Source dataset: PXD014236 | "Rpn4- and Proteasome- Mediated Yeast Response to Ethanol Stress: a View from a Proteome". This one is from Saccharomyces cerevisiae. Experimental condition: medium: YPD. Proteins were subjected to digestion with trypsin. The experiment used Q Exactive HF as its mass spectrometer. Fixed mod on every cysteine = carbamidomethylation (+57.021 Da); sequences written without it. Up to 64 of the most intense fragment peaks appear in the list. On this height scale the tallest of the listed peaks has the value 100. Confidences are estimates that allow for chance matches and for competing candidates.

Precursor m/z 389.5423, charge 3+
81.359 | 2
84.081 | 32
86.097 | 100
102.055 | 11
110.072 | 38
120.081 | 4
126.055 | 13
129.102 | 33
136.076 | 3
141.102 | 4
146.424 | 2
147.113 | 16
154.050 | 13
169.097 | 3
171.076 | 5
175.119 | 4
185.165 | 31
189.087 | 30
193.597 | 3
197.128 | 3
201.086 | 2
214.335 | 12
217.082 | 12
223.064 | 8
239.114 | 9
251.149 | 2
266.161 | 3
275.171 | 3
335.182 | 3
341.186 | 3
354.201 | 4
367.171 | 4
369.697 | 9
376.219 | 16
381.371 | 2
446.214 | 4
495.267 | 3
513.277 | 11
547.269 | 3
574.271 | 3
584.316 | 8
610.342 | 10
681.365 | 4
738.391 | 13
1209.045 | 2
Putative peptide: IVSEGPAHTGAK (confidence 99%)
Chemical formula: C50H83N15O17
Mass error: -3.5 ppm
Explained intensity: 78%
Bond coverage: 7 of 11
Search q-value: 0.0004
Protein: Coronin-like protein (CRN1, Q06440)
Fragment ions:
81.359 | 2 "unassigned"
84.081 | 32 "Imm-K-NH3"
86.097 | 100 "Imm-L/I"
102.055 | 11 "Imm-E"
110.072 | 38 "Imm-H"
120.081 | 4 "unassigned"
126.055 | 13 "unassigned"
129.102 | 33 "y1-H2O"
136.076 | 3 "unassigned"
141.102 | 4 "PA-CO internal"
146.424 | 2 "unassigned"
147.113 | 16 "y1"
154.050 | 13 "unassigned"
169.097 | 3 "PA internal"
171.076 | 5 "unassigned"
175.119 | 4 "unassigned"
185.165 | 31 "a2"
189.087 | 30 "SE-CO internal"
193.597 | 3 "unassigned"
197.128 | 3 "unassigned"
201.086 | 2 "unassigned"
214.335 | 12 "unassigned"
217.082 | 12 "SE internal"
223.064 | 8 "unassigned"
239.114 | 9 "HT internal"
251.149 | 2 "unassigned"
266.161 | 3 "unassigned"
275.171 | 3 "y3"
335.182 | 3 "unassigned"
341.186 | 3 "y7^2+"
354.201 | 4 "unassigned"
367.171 | 4 "AHTG internal"
369.697 | 9 "y8^2+"
376.219 | 16 "y4"
381.371 | 2 "unassigned"
446.214 | 4 "unassigned"
495.267 | 3 "y5-H2O"
513.277 | 11 "y5"
547.269 | 3 "unassigned"
574.271 | 3 "unassigned"
584.316 | 8 "y6"
610.342 | 10 "unassigned"
681.365 | 4 "y7"
738.391 | 13 "y8"
1209.045 | 2 "unassigned"